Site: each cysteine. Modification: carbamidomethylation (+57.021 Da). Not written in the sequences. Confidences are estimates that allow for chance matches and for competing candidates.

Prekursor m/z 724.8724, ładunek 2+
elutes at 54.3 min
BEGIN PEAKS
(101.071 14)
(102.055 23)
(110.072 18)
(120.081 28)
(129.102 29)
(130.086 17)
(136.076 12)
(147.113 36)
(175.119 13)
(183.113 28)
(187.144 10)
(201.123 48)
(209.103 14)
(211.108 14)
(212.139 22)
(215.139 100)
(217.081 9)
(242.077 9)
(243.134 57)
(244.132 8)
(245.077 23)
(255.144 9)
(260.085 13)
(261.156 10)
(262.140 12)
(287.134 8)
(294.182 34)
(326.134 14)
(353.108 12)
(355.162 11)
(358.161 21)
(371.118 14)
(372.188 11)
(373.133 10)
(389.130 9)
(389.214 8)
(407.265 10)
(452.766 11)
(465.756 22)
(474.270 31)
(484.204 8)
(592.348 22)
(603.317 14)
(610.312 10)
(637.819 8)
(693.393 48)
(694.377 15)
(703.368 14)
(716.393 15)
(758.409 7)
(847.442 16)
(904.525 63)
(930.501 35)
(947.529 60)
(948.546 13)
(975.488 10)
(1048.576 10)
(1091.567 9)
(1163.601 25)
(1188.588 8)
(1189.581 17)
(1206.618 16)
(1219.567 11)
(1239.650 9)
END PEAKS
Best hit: LEDGSPR[Deamidated]TGQIFK, probability 90%
Mods: citrullination on R7
Precursor error: -0.3 ppm
Explained intensity: 57%
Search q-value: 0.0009
Protein's organism: Homo sapiens
Stretches of unproven order: L1-E2, G4-S5, P6-R7, G9-Q10
Assigned peaks: [(147.113, "y(1)+"), (294.182, "y(2)+"), (407.265, "y(3)+"), (592.348, "y(5)+"), (693.393, "y(6)+"), (947.529, "y(8)+"), (474.270, "y(8)++"), (1206.618, "y(11)+"), (243.134, "b(2)+"), (358.161, "b(3)+"), (129.102, "y(1)-H2O+"), (130.086, "y(1)-NH3+"), (930.501, "y(8)-NH3+"), (465.756, "y(8)-NH3++"), (1188.588, "y(11)-H2O+"), (1189.581, "y(11)-NH3+"), (484.204, "b(5)-H2O+"), (215.139, "a(2)+"), (217.081, "internal-ED-CO"), (242.077, "internal-DGS-H2O"), (245.077, "internal-ED"), (255.144, "internal-PR[Deamidated]"), (260.085, "internal-DGS"), (287.134, "internal-TGQ"), (389.130, "internal-EDGS"), (101.071, "imm Q"), (102.055, "imm E"), (120.081, "imm F")]

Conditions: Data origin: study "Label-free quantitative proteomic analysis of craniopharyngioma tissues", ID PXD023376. Species sampled: Homo sapiens. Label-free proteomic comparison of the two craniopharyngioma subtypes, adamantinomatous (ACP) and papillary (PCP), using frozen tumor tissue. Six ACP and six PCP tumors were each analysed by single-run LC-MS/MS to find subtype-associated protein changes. Frozen tumor tissue digested with trypsin; label-free nanoLC-MS/MS on Ultimate 3000 RSLC with EASY-Spray C18 50 cm column coupled to Q Exactive Plus, data-dependent top-15 HCD acquisition. The sample: material: tumor tissue; clinical group: adamantinomatous craniopharyngioma. Protein digestion was performed with trypsin. MS/MS on Q Exactive Plus, fragmentation by HCD.